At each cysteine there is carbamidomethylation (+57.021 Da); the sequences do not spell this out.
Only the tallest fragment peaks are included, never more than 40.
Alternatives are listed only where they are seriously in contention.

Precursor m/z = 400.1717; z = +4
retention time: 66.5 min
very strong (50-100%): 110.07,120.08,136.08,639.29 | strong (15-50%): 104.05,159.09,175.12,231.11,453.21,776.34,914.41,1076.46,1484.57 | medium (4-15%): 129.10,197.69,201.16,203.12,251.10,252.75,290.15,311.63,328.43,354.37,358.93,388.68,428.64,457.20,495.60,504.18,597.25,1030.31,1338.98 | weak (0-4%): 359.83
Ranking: {"QFMDYHHWYDR": "99%"}
Molecular formula: C74H92N20O19S; Mass error: +0.5 ppm; Intensity explained: 71%; Cleavages seen: 7 of 10; Protein's organism: Drosophila melanogaster; Measured neutral mass: 1596.658 Da; Order not shown by the fragments: Q1-D4
What each peak is: immonium F = 120.08 | immonium H = 110.07 | immonium Y = 136.08 | y4 = 639.29 | y1 = 175.12 | immonium W = 159.09 | y5 = 776.34 | y7 = 1076.46 | immonium M = 104.05 | y3 = 453.21 | y5^2 = 388.68 | y6^2 = 457.20 | y2 = 290.15 | y4-NH3^2 = 311.63 | b4-H2O = 504.18

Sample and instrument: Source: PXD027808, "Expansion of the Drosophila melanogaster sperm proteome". The sample is from Drosophila melanogaster. Conditions of this sample: strain: w1118; material: sperm from seminal vesicles; time: 7 days old; medium: cornmeal medium. The digest was prepared with trypsin. Measured on Q Exactive.